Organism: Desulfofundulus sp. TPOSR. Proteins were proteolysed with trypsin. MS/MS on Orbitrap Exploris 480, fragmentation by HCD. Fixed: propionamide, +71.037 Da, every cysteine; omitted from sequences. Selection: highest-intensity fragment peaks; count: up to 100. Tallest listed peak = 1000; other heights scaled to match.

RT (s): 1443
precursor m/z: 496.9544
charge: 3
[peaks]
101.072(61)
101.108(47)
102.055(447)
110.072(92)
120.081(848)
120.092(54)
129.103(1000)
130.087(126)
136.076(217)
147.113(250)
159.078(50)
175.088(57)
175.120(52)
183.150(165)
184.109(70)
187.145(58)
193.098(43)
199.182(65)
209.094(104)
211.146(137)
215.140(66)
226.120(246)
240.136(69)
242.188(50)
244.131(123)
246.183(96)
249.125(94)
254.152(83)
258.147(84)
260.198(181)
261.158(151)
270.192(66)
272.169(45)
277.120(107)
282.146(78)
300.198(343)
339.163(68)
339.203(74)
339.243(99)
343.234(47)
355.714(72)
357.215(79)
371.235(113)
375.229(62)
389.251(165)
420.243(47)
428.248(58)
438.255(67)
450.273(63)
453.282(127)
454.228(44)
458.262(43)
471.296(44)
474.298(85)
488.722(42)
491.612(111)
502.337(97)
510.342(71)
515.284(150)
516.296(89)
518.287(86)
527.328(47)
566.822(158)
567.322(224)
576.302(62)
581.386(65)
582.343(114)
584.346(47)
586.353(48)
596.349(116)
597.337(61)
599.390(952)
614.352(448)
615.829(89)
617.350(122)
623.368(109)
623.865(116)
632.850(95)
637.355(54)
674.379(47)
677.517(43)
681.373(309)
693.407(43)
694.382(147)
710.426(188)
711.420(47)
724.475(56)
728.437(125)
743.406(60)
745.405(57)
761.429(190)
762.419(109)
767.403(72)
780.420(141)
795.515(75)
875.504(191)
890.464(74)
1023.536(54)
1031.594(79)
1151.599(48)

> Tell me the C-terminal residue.
K, lysine.

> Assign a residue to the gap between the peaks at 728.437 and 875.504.
The gap is 147.067, which matches phenylalanine (F), residue mass 147.068.

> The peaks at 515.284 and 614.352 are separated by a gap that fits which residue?
The interval measures 99.068 and matches valine (V), residue mass 99.068.

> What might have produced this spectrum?
DKLTGVFEPLKNK
Reliability: 99%

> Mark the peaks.
- y1-H2O, 129.103
- y5, 599.390
- imm F, 120.081
- b6, 614.352
- imm E, 102.055
- y5++, 300.198
- y1, 147.113
- b2-H2O, 226.120
- y7, 875.504
- b7, 761.429
- y6-H2O, 710.426
- y3, 389.251
- internal-PL-CO, 183.150
- y10++, 566.822
- y2, 261.158
- b5, 515.284
- internal-PL, 211.146
- internal-PLKN, 453.282
- y1-NH3, 130.087
- y6, 728.437
- b2, 244.131
- y11++ 13C, 623.865
- b6-H2O, 596.349
- y11++, 623.368
- internal-FE, 277.120
- internal-PLK, 339.243
- y4, 502.337
- internal-FE-CO, 249.125
- y9++, 516.296
- b5++, 258.147
- y9, 1031.594
- b3, 357.215
- b3-H2O, 339.203
- b8, 890.464
- y6-H2O++, 355.714
- y7++, 438.255
- internal-LT, 215.140
- b7-H2O, 743.406
- internal-LT-CO, 187.145
- internal-TG, 159.078
- internal-KL, 242.188
- internal-KLT, 343.234
- imm K, 101.108
- b4, 458.262

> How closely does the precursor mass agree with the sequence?
Error in ppm: +4.4 (calculated m/z 496.9522).

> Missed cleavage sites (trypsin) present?
2 (after K2 and K11).

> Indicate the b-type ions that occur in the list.
b2, b3, b4, b5, b6, b7 and b8.